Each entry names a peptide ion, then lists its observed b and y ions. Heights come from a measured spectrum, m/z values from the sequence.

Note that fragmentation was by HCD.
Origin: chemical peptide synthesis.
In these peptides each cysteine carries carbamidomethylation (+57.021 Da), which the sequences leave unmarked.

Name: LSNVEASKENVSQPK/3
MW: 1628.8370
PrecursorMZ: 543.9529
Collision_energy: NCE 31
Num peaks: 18
147.113 150 y1
201.123 280 b2
244.166 519 y2
315.166 170 b3
459.256 130 y4
465.256 60 y8^2
508.772 190 y9^2
543.277 450 b5
544.291 799 y10^2
608.812 859 y11^2
658.346 420 y12^2
672.367 110 y6
715.368 719 y13^2
758.884 999 y14^2
801.410 220 y7
1016.537 150 y9
1087.574 130 y10
1216.617 60 y11

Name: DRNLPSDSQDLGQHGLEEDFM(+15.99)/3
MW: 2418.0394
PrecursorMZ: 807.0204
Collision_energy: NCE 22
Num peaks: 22
166.053 749 y1
313.122 340 y2
428.149 120 y3
499.262 90 b4
557.191 80 y4
564.749 90 b10^2
621.291 50 b11^2
683.347 20 b6
686.234 50 y5
782.361 40 b14^2
798.374 120 b7
810.872 30 b15^2
867.414 300 b16^2
931.935 400 b17^2
960.899 30 y17^2
996.456 460 b18^2
1013.465 20 b9
1053.970 839 b19^2
1127.504 999 b20^2
1128.492 350 b10
1178.478 70 y10
1241.576 30 b11

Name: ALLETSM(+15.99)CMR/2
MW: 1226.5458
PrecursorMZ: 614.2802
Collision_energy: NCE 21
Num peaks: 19
175.119 110 y1
185.128 400 b2
298.213 330 b3
306.159 40 y2
401.156 10 y6^2
427.255 250 b4
465.678 50 y7^2
466.190 110 y3
522.220 999 y8^2
528.303 100 b5
578.762 80 y9^2
613.225 140 y4
615.335 70 b6
700.258 340 y5
762.370 30 b7
801.305 749 y6
930.348 769 y7
1043.432 390 y8
1053.441 40 b9

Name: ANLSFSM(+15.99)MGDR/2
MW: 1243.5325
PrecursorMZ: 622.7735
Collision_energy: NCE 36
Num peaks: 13
175.119 230 y1
186.087 999 b2
290.146 20 y2
299.171 120 b3
347.167 70 y3
386.203 20 b4
430.175 30 y7^2
478.208 100 y4
625.243 60 y5
712.275 280 y6
859.344 270 y7
946.376 360 y8
1059.460 70 y9

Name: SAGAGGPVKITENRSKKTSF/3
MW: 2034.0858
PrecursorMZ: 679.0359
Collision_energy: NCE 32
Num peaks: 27
159.076 400 b2
166.086 86 y1
216.098 571 b3
253.118 143 y2
287.135 143 b4
354.166 57 y3
482.261 86 y4
484.270 228 y8^2
599.315 57 y10^2
655.857 86 y11^2
719.904 171 y12^2
769.438 29 y13^2
777.423 57 b16^2
817.965 343 y14^2
838.478 57 b10
841.471 171 b17^2
846.476 285 y15^2
874.986 970 y16^2
891.995 29 b18^2
910.505 228 y17^2
939.016 999 y18^2
939.526 970 b11
967.532 57 y8
1068.568 57 b12
1197.622 86 y10
1310.706 86 y11
1438.801 29 y12

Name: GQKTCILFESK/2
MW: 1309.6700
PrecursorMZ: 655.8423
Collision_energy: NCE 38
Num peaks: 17
147.113 320 y1
186.087 250 b2
234.145 999 y2
314.182 70 b3
363.187 220 y3
415.230 90 b4
510.256 490 y4
563.302 70 y9^2
575.261 60 b5
623.340 340 y5
688.345 80 b6
736.424 130 y6
801.429 60 b7
896.455 210 y7
948.497 10 b8
997.502 310 y8
1125.597 120 y9

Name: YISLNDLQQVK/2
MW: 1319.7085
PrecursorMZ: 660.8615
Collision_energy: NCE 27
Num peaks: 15
147.113 83 y1
246.181 55 y2
277.155 416 b2
364.187 153 b3
374.240 69 y3
479.272 14 y8^2
502.298 69 y4
522.788 28 y9^2
579.330 28 y10^2
615.382 97 y5
730.409 97 y6
844.452 319 y7
957.536 125 y8
1044.568 999 y9
1157.652 28 y10

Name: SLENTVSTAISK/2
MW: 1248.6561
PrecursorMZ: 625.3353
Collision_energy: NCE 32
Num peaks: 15
147.113 130 y1
201.123 969 b2
234.145 420 y2
330.166 220 b3
347.229 180 y3
418.266 150 y4
444.209 60 b4
519.314 190 y5
545.257 80 b5
606.346 999 y6
644.325 20 b6
705.414 559 y7
806.462 400 y8
920.505 589 y9
1049.547 490 y10

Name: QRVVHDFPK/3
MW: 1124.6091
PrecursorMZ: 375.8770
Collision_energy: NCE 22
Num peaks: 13
147.113 143 y1
244.166 214 y2
310.685 285 b5^2
322.164 214 y5^2
368.198 856 b6^2
384.235 143 b3
391.234 214 y3
441.733 999 b7^2
483.304 357 b4
490.259 214 b8^2
506.261 357 y4
643.320 143 y5
882.458 71 b7

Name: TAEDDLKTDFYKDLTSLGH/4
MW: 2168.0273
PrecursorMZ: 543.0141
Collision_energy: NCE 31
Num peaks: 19
156.077 470 y1
173.092 639 b2
213.098 360 y2
326.182 80 y3
413.214 250 y4
435.738 140 y8^2
514.262 370 y5
546.623 250 y14^3
584.965 70 y15^3
590.803 230 y10^2
623.307 290 y16^3
627.346 200 y6
648.317 130 y11^2
666.321 979 y17^3
690.000 999 y18^3
742.373 420 y7
762.888 130 y13^2
819.430 110 y14^2
870.468 120 y8

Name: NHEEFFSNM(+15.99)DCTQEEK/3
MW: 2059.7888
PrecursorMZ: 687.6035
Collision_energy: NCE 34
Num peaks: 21
147.113 310 y1
252.109 829 b2
276.155 340 y2
381.152 390 b3
397.671 20 y6^2
402.669 30 b6^2
405.198 240 y3
510.194 769 b4
528.702 40 y8^2
533.257 180 y4
576.724 40 b9^2
634.304 410 y5
657.263 999 b5
794.335 410 y6
804.331 410 b6
891.363 160 b7
909.362 509 y7
1005.406 90 b8
1056.397 110 y8
1170.440 50 y9
1257.472 20 y10